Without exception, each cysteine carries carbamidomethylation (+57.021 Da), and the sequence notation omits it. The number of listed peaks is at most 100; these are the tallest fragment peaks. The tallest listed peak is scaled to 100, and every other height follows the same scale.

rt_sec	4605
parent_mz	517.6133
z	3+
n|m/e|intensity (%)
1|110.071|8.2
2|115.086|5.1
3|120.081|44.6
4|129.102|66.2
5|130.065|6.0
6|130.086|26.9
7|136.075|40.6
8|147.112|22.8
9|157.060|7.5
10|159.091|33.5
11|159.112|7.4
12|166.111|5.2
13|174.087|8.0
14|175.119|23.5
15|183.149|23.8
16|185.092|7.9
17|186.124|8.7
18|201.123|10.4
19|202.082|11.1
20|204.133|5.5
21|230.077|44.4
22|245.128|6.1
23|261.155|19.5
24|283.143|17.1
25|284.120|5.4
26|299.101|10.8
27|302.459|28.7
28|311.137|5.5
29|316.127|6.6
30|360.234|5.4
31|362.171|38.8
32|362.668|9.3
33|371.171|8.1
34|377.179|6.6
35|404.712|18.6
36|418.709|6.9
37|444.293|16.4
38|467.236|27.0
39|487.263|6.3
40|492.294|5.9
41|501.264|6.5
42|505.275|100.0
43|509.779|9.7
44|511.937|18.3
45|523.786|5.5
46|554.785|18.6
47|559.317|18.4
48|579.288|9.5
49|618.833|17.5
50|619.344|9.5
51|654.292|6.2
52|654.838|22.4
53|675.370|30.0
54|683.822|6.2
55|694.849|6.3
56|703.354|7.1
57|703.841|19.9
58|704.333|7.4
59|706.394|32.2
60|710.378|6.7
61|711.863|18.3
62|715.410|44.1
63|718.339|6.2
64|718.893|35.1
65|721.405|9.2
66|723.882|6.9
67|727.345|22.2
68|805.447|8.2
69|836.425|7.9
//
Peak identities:
147.112  y1
204.133  y2
261.155  y3
505.275  y5
715.410  y7
554.785  y10 2+
618.833  y11 2+
675.370  y12 2+
718.893  y13 2+
202.082  b2
362.171  b6 2+
836.425  b7
418.709  b7 2+
467.236  b8 2+
523.786  b9 2+
129.102  y1-H2O
130.086  y1-NH3
186.124  y2-H2O
710.378  y13-NH3 2+
174.087  a2
511.937  parent-NH3 3+
201.123  internal SL
245.128  internal PF
120.081  imm(F)
Proposed sequence: NSLKIEIPLPFGGK and a calcium ion in place of two protons (+37.947 Da), position not fixed by the fragments [0.90]
Protein: Apolipoprotein B-100 (APOB, P04114)
Location: 1292-1305
Protein's organism: Homo sapiens

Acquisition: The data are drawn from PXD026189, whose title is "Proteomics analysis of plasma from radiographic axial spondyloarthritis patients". Species sampled: Homo sapiens. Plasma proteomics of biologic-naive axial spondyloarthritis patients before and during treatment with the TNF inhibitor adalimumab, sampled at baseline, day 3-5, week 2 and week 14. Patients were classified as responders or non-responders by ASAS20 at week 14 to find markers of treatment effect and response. Digested with trypsin. Note that the instrument was Q Exactive HF.